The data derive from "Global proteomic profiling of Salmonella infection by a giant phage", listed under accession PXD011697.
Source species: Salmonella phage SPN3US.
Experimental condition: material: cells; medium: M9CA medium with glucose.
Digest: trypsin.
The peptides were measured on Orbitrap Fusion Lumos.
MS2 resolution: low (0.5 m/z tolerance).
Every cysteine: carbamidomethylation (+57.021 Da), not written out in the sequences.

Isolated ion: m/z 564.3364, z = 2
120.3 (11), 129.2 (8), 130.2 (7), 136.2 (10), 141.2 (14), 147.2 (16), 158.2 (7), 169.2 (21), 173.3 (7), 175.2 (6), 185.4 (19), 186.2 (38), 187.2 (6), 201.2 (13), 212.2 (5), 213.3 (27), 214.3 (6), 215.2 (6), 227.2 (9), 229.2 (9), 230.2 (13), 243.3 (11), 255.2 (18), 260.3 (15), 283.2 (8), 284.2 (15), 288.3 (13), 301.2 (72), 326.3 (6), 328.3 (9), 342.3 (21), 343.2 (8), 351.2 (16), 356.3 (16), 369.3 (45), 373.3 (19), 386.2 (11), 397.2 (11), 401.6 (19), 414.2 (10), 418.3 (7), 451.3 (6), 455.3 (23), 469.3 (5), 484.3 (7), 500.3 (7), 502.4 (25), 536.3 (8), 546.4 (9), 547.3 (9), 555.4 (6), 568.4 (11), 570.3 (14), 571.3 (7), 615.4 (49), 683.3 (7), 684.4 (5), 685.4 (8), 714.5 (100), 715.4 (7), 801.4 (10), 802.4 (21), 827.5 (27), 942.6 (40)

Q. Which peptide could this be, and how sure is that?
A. ANDIVIELLK (confidence 0.99)

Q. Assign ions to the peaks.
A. y1 at 147.2, y2 at 260.3, y3 at 373.3, y4 at 502.4, y5 at 615.4, y6 at 714.5, y7 at 827.5, y8 at 942.6, b2 at 186.2, b3 at 301.2, b4 at 414.2, y1-H2O at 129.2, y2-NH3 at 243.3, y3-NH3 at 356.3, y4-H2O at 484.3, b2-NH3 at 169.2, b3-H2O at 283.2, b3-NH3 at 284.2, b4-NH3 at 397.2, a2 at 158.2, a4 at 386.2, parent-H2O++ at 555.4, y6 M+1 at 715.4

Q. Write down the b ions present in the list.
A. b2, b3 and b4.